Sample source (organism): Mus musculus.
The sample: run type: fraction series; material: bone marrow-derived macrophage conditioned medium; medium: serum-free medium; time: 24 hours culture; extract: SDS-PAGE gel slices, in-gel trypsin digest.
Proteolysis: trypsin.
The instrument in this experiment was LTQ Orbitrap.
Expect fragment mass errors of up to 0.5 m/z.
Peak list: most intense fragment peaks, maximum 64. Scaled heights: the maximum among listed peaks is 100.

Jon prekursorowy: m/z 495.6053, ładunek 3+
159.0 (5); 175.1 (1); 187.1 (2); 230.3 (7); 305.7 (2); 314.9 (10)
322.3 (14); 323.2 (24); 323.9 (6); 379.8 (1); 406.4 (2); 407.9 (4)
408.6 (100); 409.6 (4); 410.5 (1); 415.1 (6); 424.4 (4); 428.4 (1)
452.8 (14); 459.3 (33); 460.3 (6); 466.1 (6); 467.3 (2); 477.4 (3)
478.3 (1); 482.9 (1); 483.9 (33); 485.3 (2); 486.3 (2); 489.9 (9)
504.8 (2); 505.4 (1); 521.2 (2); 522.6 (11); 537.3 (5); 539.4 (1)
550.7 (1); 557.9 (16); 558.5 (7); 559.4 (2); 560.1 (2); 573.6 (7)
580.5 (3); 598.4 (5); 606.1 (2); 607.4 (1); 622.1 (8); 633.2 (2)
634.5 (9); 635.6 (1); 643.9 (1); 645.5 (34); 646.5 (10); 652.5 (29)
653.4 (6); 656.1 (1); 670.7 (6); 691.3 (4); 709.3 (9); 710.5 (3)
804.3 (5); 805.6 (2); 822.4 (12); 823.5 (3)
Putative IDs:
#1 ELKALDGLWHFR: confident, 99%
Mods: none | Elemental formula: C70H105N19O17 | Mass error: +0.3 ppm | Share of listed intensity explained: 66% | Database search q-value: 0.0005 | Species: Mus musculus | Precursor neutral mass: 1483.794 Da
Labelled peaks:
159.0 (5) [unknown]; 175.1 (1) [unknown]; 187.1 (2) [unknown]; 230.3 (7) [y3++]; 305.7 (2) [unknown]; 314.9 (10) [unknown]
322.3 (14) [y2+]; 323.2 (24) [y4++]; 323.9 (6) [unknown]; 379.8 (1) [unknown]; 406.4 (2) [unknown]; 407.9 (4) [unknown]
408.6 (100) [y6++]; 409.6 (4) [unknown]; 410.5 (1) [unknown]; 415.1 (6) [unknown]; 424.4 (4) [b4-H2O+]; 428.4 (1) [unknown]
452.8 (14) [y11+++]; 459.3 (33) [y3+]; 460.3 (6) [y3+ isotope]; 466.1 (6) [y7++]; 467.3 (2) [unknown]; 477.4 (3) [unknown]
478.3 (1) [unknown]; 482.9 (1) [unknown]; 483.9 (33) [unknown]; 485.3 (2) [unknown]; 486.3 (2) [unknown]; 489.9 (9) [precursor-H2O+++]
504.8 (2) [unknown]; 505.4 (1) [unknown]; 521.2 (2) [unknown]; 522.6 (11) [y8++]; 537.3 (5) [unknown]; 539.4 (1) [unknown]
550.7 (1) [unknown]; 557.9 (16) [y9++]; 558.5 (7) [unknown]; 559.4 (2) [unknown]; 560.1 (2) [unknown]; 573.6 (7) [unknown]
580.5 (3) [unknown]; 598.4 (5) [unknown]; 606.1 (2) [unknown]; 607.4 (1) [unknown]; 622.1 (8) [y10++]; 633.2 (2) [unknown]
634.5 (9) [unknown]; 635.6 (1) [unknown]; 643.9 (1) [unknown]; 645.5 (34) [y4+]; 646.5 (10) [y4+ isotope]; 652.5 (29) [b6-H2O+]
653.4 (6) [b6-H2O+ isotope]; 656.1 (1) [unknown]; 670.7 (6) [unknown]; 691.3 (4) [unknown]; 709.3 (9) [unknown]; 710.5 (3) [unknown]
804.3 (5) [unknown]; 805.6 (2) [unknown]; 822.4 (12) [b8-H2O+]; 823.5 (3) [b8-H2O+ isotope]